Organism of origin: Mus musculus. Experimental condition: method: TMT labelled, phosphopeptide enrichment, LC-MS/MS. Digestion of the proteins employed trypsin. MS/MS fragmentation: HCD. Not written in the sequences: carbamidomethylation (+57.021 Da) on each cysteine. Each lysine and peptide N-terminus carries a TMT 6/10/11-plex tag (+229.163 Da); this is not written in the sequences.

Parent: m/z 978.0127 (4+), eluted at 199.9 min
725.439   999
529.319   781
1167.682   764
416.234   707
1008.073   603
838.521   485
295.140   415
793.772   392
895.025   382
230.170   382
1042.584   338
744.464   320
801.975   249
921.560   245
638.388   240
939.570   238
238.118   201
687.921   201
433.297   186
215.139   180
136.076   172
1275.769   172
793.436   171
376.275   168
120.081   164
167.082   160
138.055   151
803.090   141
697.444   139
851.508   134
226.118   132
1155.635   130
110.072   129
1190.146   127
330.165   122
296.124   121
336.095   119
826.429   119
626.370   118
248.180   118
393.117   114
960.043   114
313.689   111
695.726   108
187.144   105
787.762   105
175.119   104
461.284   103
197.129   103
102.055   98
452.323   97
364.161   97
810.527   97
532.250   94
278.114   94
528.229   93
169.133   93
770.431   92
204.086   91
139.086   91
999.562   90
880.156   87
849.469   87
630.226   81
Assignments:
- 376.28: y1
- 433.30: y2
- 452.32: y4(2+)
- 1275.77: y7
- 638.39: y7(2+)
- 687.92: y8(2+)
- 744.46: y9(2+)
- 801.98: y10(2+)
- 851.51: y11(2+)
- 895.03: y12(2+)
- 1008.07: y14(2+)
- 803.09: y17(3+)
- 416.23: b2
- 529.32: b3
- 626.37: b4
- 725.44: b5
- 838.52: b6
- 939.57: b7
- 1167.68: b9
- 999.56: y14-17(2+)
- 1042.58: y15-98(2+)
- 921.56: b7-18
- 697.44: a5
- 810.53: a6
- 169.13: internal PV-28
- 187.14: internal IT-28
- 197.13: internal PV
- 215.14: internal IT
- 226.12: internal PQ
- 330.17: internal TID
- 336.10: internal PAS[Phospho]
- 393.12: internal S[Phospho]PQ
- 528.23: internal PESVD
- 102.06: immonium E
- 230.17: cleaved tag
ID: ADLPVITIDPAS[Phospho]PQS[Phospho]PESVDLVNEELKGK
Probability: 99%
Could also be: nothing close
Mods: phosphorylation on S12 and phosphorylation on S15; Calculated monoisotopic mass: 3908.0081 Da; Bond coverage: 18 of 28; Species: Mus musculus; Observed mass: 3908.022 Da; Order not shown by the fragments: A1-D2, I8-D9, P10-S12, P13-S15, P16-E17, N23-E25, L26-K27